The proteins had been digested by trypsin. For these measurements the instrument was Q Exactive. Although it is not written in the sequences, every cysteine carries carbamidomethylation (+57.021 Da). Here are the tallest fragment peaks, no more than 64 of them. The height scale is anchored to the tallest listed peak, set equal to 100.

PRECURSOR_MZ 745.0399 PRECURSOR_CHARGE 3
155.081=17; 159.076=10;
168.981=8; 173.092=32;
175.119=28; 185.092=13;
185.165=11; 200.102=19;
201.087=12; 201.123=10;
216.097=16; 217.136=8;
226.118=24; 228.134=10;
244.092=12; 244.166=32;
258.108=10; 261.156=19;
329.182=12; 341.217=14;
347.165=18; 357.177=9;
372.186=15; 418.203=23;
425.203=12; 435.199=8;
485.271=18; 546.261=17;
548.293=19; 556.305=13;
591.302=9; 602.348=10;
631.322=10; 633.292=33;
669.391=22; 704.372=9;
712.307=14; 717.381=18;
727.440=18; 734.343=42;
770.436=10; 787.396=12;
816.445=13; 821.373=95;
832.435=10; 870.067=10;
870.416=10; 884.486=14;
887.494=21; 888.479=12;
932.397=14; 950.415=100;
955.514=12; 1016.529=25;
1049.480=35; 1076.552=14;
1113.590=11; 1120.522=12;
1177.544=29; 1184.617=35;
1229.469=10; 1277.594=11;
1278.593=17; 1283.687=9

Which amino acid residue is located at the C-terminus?
The residue is arginine (R).

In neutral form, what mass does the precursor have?
With 1.00728 as the proton mass, (m/z − 1.00728) × 3 = 2232.098 Da.

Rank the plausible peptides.
KAEGVALTNATGAVESTSQAGDR
Confidence: almost certain, 99%
Also possible: nothing close

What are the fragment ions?
950.415 y9, 821.373 y8, 734.343 y7, 1049.480 y10, 1184.617 b13, 633.292 y6, 173.092 internal-AT, 1177.544 y12, 175.119 y1, 418.203 y4, 669.391 b7, 548.293 b12-H2O 2+, 200.102 internal-QA, 347.165 y3, 485.271 b5, 546.261 y5, 1278.593 y13, 155.081 internal-AT-H2O, 216.097 internal-TN, 341.217 internal-GVAL, 932.397 y9-H2O, 884.486 b9, 556.305 b6, 185.092 b4-NH3 2+, 329.182 b3, 244.092 internal-AGD, 1120.522 y11, 201.087 internal-AE, 955.514 b10, 1113.590 b12, 770.436 b8, 258.108 internal-AEG, 228.134 internal-GVA, 159.076 internal-TG, 357.177 internal-AEGV, 1283.687 b14

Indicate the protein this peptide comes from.
Protein kinase C and casein kinase substrate in neurons protein 1 (PACSIN1, G7MRS0, Macaca mulatta), residues 322 to 344.

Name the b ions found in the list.
b3, b5, b6, b7, b8, b9, b10, b12, b13 and b14.

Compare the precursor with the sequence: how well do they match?
Calc. m/z 745.0400, error -0.2 ppm.